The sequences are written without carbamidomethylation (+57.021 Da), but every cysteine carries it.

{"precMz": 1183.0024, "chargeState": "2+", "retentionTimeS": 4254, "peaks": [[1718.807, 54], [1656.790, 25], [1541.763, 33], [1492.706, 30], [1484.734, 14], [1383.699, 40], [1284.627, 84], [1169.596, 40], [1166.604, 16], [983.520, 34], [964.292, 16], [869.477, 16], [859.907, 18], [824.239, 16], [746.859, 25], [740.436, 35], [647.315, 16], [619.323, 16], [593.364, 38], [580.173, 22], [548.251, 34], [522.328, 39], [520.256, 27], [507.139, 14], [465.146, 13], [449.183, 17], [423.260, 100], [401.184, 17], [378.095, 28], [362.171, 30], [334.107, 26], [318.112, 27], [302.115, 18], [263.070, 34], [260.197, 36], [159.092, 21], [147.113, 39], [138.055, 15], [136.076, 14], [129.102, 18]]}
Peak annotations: y3 (423.260), y10 (1284.627), y11 (1383.699), y9 (1169.596), y4 (522.328), y1 (147.113), y5 (593.364), y2 (260.197), y6 (740.436), y8 (983.520), internal DM(+15.99) (263.070), y13 (1541.763), internal DM(+15.99)D (378.095), b3 (318.112), y14 (1656.790), b5 (580.173), imm(W) (159.092), y1-H2O (129.102), internal DW (302.115), internal VDW (401.184), b7 (824.239), y7 (869.477), y12 (1484.734), internal DM(+15.99)DE (507.139), imm(Y) (136.076), b4 (465.146)
Rank 1: AMDM(+15.99)DEDGTVDWNEFAVYLK (confidence 0.70); else AM(+15.99)DMDEDGTVDWNEFAVYLK (confidence 0.30)
Too few site-determining ions to place the modification firmly.

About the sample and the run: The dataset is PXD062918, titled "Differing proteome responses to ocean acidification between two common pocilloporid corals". Sample from Stylophora pistillata. The study asks how two pocilloporid corals, Stylophora pistillata and Pocillopora damicornis, adjust their proteomes to ocean acidification. Colonies were kept for about two months in seawater at control (~480 ppm), moderate (~940 ppm) or high (~2800 ppm) pCO2, and whole-body tissue was analysed by label-free quantitative proteomics with three or more replicates per species and treatment. Sample details: material: whole body tissue; treatment: seawater pCO2 ~940 ppm; time: 62 days; medium: seawater at 28 C; method: Q Exactive HF, label-free. Digestion: trypsin. The fragmentation method was HCD.